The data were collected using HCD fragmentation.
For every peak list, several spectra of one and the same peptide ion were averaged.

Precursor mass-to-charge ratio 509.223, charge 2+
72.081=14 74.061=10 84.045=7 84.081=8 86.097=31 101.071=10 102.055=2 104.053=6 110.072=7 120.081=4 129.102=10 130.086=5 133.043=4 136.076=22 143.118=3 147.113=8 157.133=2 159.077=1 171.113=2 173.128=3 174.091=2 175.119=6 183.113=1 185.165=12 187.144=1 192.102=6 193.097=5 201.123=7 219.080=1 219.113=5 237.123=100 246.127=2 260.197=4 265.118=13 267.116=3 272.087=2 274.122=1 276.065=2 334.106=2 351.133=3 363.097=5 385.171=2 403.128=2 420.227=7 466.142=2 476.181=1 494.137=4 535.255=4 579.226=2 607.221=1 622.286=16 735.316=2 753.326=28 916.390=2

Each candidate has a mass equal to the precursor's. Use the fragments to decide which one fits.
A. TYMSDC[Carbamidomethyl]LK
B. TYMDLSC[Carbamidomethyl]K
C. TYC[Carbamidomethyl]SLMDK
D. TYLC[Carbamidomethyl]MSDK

Chosen: A (TYMSDC[Carbamidomethyl]LK). Compare the matched b and y ions: 8 for A, 5 for B, 4 for C and 4 for D.

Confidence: 0.99
Labelled peaks: 237.123 a2, 86.097 L/I immonium, 753.326 y6, 136.076 Y immonium, 622.286 y5, 265.118 b2, 129.102 y1-H2O, 74.061 a1, 147.113 y1, 84.081 K-NH3 immonium, 420.227 y3, 104.053 M immonium, 363.097 int SDC[Carbamidomethyl], 130.086 y1-NH3, 260.197 y2, 133.043 C(cam) immonium, 535.255 y4, 494.137 int MSDC[Carbamidomethyl], 334.106 int MSD, 246.127 int C[Carbamidomethyl]L-CO, 276.065 int DC[Carbamidomethyl], 916.390 y7, 735.316 y6-H2O, 274.122 int C[Carbamidomethyl]L, 219.080 int MS, 476.181 int SDC[Carbamidomethyl]L